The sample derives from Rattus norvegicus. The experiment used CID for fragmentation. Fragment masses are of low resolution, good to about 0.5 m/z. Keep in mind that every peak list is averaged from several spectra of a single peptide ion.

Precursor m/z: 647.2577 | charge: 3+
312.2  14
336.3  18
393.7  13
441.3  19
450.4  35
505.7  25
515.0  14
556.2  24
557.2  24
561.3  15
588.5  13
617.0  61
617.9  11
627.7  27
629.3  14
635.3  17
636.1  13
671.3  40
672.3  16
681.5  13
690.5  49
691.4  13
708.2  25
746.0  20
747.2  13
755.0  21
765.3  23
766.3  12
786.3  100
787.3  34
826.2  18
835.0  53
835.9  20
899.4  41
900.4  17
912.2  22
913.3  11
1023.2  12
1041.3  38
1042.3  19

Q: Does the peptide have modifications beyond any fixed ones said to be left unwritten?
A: Affirmative: cyclised carbamidomethylation on C1 and carbamidomethylation on C3.

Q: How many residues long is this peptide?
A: Number of residues: 15.

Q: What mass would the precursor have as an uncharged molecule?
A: 1938.751 Da, i.e. (m/z − 1.00728) × 3.

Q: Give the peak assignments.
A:
y2 312.2
y5²⁺ 336.3
y6²⁺ 393.7
y3 441.3
y7²⁺ 450.4
y8-H2O²⁺ 505.7
y8²⁺ 515.0
y4 556.2
b4 561.3
y9²⁺ 588.5
y10²⁺ 617.0
b10²⁺ 635.3
y5 671.3
y5+i 672.3
y11²⁺ 690.5
b5 708.2
y12-H2O²⁺ 746.0
y12²⁺ 755.0
b6 765.3
b6+i 766.3
y6 786.3
y6+i 787.3
y13²⁺ 835.0
y7 899.4
y7+i 900.4
b7 912.2
b7+i 913.3
b8 1041.3
b8+i 1042.3

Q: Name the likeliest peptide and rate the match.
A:
1) C[Pyro-carbamidomethyl]KC[Carbamidomethyl]EFGFELDDDEHR [near certain]

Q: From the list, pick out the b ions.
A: b4, b5, b6, b7, b8 and b10.

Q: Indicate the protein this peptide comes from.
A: Low-density lipoprotein receptor-related protein 2 (Lrp2, P98158), residues 688 to 702.